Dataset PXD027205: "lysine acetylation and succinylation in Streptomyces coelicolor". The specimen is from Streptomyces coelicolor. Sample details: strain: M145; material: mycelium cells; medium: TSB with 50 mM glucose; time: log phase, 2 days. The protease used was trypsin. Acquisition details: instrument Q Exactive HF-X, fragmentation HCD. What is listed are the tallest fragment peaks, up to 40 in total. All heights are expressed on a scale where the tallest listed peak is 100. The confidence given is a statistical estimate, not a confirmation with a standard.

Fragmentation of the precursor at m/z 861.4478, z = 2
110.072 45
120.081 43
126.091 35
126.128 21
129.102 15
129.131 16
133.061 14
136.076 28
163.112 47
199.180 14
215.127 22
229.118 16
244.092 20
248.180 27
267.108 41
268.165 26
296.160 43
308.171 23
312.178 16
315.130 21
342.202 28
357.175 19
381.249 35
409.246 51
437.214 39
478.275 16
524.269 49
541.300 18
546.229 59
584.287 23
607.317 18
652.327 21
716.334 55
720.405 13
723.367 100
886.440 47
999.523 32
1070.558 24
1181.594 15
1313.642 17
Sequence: [Gln->pyro-Glu]-QALLDQALK[Acetyl]GLHEFGG
Confidence in the match: confident, 99%
Modified residues: cyclisation to pyroglutamate on the N-terminus and acetylation on K9 | Calculated mass: 1720.8784 Da | Bond coverage: 9 of 15 | Taxon: Streptomyces coelicolor | Measured neutral mass: 1720.881 Da | Stretches of unproven order: Q1-L3, G10-L11, H12-F14
Explained peaks: {"y2 +GG": 133.061, "y5 +HEF": 546.229, "y7 +GL": 716.334, "y8 +K[Acetyl]": 886.440, "y9 +L": 999.523, "y10 +A": 1070.558, "y12 +DQ": 1313.642, "b3 +[Gln->pyro-Glu]-QAL": 296.160, "b4 +L": 409.246, "b5 +D": 524.269, "b6 +Q": 652.327, "b7 +A": 723.367, "y11-NH3": 1181.594, "a3": 268.165, "a4": 381.249, "int(LD)": 229.118, "int(DQ)": 244.092, "int(HE)": 267.108, "int(GLH)": 308.171, "int(DQA)": 315.130, "int(LLD)": 342.202, "int(LDQ)": 357.175, "int(GLHE)": 437.214, "int(K[Acetyl]GLH)": 478.275, "imm(H)": 110.072, "imm(F)": 120.081, "imm(K(ac)-NH3)": 126.091}